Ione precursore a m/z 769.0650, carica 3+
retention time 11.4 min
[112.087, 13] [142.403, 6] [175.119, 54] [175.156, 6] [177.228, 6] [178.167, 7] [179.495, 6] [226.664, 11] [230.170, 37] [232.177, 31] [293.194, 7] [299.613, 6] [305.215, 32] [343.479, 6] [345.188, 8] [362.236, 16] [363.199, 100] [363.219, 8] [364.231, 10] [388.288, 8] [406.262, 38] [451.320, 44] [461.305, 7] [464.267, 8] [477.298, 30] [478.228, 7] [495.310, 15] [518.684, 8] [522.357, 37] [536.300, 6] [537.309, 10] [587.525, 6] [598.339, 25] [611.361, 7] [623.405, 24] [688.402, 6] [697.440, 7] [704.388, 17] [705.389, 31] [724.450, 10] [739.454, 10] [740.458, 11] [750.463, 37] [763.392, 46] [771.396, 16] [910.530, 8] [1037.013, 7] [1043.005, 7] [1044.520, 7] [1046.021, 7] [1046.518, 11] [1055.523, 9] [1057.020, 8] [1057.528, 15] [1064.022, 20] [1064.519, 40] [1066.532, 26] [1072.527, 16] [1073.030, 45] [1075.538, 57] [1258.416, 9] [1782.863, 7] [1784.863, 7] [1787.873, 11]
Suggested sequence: [TMTpro]-GVSSESSGDREK[TMTpro]DSTR
Probability: 99%
Also possible: none
PTMs: a TMTpro tag on the N-terminus and a TMTpro tag on K12
Formula: C80[13C]14H159N25[15N]4O37
Monoisotopic mass: 2304.1803 Da
Mass error: -3.1 ppm
From protein: Splicing factor 3B subunit 2 (SF3B2, Q13435)
Protein positions: 341-356
Order taken from the database: S3-E5, S6-D9, R10-E11, S14-T15
Peak labels:
[112.087, 13] [Imm-R-17] [142.403, 6] [unassigned] [175.119, 54] [y_1] [175.156, 6] [unassigned] [177.228, 6] [unassigned] [178.167, 7] [unassigned] [179.495, 6] [unassigned] [226.664, 11] [unassigned] [230.170, 37] [unassigned] [232.177, 31] [unassigned] [293.194, 7] [unassigned] [299.613, 6] [unassigned] [305.215, 32] [intact tag] [343.479, 6] [unassigned] [345.188, 8] [y_3-18] [362.236, 16] [b_1] [363.199, 100] [y_3] [363.219, 8] [unassigned] [364.231, 10] [unassigned] [388.288, 8] [unassigned] [406.262, 38] [unassigned] [451.320, 44] [unassigned] [461.305, 7] [b_2] [464.267, 8] [unassigned] [477.298, 30] [unassigned] [478.228, 7] [y_4] [495.310, 15] [unassigned] [518.684, 8] [unassigned] [522.357, 37] [unassigned] [536.300, 6] [unassigned] [537.309, 10] [unassigned] [587.525, 6] [unassigned] [598.339, 25] [y_7^2] [611.361, 7] [unassigned] [623.405, 24] [unassigned] [688.402, 6] [unassigned] [697.440, 7] [unassigned] [704.388, 17] [unassigned] [705.389, 31] [unassigned] [724.450, 10] [unassigned] [739.454, 10] [unassigned] [740.458, 11] [unassigned] [750.463, 37] [unassigned] [763.392, 46] [prec-17^3] [771.396, 16] [y_11^2] [910.530, 8] [y_5] [1037.013, 7] [unassigned] [1043.005, 7] [unassigned] [1044.520, 7] [unassigned] [1046.021, 7] [unassigned] [1046.518, 11] [unassigned] [1055.523, 9] [unassigned] [1057.020, 8] [unassigned] [1057.528, 15] [b_15-17^2] [1064.022, 20] [unassigned] [1064.519, 40] [unassigned] [1066.532, 26] [unassigned] [1072.527, 16] [unassigned] [1073.030, 45] [unassigned] [1075.538, 57] [unassigned] [1258.416, 9] [unassigned] [1782.863, 7] [unassigned] [1784.863, 7] [unassigned] [1787.873, 11] [unassigned]

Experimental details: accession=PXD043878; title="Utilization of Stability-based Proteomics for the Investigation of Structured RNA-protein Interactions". Sample origin: Homo sapiens. LNCaP nuclear lysates treated with RNA ligands; SPROX, TPP or triple helix pulldown; iFASP digestion, TMT 16-plex labelling, offline C18 cleanup; LC-MS/MS on Orbitrap Exploris 480. Conditions of this sample: strain: LNCaP; material: nuclear lysate. The sample was digested using trypsin. Instrument = Orbitrap Exploris 480; fragmentation = HCD.